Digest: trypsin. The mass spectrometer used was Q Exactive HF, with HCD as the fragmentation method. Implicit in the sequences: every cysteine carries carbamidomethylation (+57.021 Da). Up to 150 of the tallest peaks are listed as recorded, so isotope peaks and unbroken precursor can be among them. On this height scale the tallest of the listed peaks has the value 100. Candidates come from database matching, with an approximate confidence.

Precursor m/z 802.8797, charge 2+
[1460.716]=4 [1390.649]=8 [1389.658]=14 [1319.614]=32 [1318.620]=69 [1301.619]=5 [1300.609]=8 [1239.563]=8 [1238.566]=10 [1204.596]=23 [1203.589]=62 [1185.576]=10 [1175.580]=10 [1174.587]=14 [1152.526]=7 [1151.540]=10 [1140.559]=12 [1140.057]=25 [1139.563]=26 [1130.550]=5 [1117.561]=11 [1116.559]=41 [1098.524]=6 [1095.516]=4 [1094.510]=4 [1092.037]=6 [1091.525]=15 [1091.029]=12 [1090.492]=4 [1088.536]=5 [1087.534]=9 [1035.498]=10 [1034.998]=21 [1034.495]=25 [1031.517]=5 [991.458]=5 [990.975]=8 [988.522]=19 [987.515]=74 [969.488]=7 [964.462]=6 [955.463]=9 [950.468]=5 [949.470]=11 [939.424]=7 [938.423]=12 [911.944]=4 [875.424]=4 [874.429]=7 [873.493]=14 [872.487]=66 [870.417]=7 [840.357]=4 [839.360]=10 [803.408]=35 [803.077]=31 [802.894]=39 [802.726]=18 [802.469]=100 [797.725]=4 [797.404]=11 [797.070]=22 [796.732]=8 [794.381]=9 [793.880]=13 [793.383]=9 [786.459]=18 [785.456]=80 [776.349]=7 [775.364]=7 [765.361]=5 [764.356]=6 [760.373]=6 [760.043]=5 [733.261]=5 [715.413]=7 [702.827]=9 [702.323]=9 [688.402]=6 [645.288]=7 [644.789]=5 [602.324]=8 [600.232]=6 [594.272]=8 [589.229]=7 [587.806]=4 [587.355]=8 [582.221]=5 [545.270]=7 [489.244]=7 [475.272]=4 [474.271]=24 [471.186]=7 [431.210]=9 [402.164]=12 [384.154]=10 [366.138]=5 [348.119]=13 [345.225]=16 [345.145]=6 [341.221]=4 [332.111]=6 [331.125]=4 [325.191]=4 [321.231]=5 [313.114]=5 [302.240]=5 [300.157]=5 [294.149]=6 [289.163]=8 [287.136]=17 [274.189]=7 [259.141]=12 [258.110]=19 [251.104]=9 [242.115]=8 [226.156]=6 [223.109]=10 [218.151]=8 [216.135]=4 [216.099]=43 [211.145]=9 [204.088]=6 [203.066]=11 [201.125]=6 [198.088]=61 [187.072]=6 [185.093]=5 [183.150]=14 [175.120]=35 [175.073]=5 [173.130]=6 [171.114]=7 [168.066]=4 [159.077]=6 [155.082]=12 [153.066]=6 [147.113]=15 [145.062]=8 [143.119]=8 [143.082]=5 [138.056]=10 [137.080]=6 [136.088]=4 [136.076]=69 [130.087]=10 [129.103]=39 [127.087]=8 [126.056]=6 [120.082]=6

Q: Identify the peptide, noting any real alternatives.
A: GSAADSEDSPTIEAVR 0.99

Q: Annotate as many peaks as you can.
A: 143.08 [internal-AA]; 143.12 [internal-AV-CO]; 145.06 [b2]; 159.08 [internal-SA]; 171.11 [internal-AV]; 175.07 [internal-DS-CO]; 175.12 [y1]; 185.09 [internal-SP]; 187.07 [internal-AD]; 198.09 [b3-H2O]; 203.07 [internal-DS]; 216.10 [b3]; 258.11 [internal-AAD]; 259.14 [a4]; 274.19 [y2]; 287.14 [b4]; 300.16 [internal-EAV]; 332.11 [internal-DSE]; 345.15 [internal-SAAD]; 345.23 [y3]; 384.15 [b5-H2O]; 402.16 [b5]; 471.19 [b6-H2O]; 474.27 [y4]; 475.27 [y4 13C]; 587.36 [y5]; 600.23 [b7-H2O]; 688.40 [y6]; 733.26 [b8]; 785.46 [y7]; 786.46 [y7 13C]; 872.49 [y8]; 873.49 [y8 13C]; 987.52 [y9]; 988.52 [y9 13C]; 1116.56 [y10]; 1117.56 [y10 13C]; 1185.58 [y11-H2O]; 1203.59 [y11]; 1204.60 [y11 13C]; 1300.61 [y12-H2O]; 1301.62 [y12-H2O 13C]; 1318.62 [y12]; 1319.61 [y12 13C]; 1389.66 [y13]

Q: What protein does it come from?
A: Delta-aminolevulinic acid dehydratase (ALAD, A0A9L0RDT1), residues 139 to 154.

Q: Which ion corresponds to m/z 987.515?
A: m/z 987.515 = y9; the last 9 residues (DSPTIEAVR), charge 1+.

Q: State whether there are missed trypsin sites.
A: None.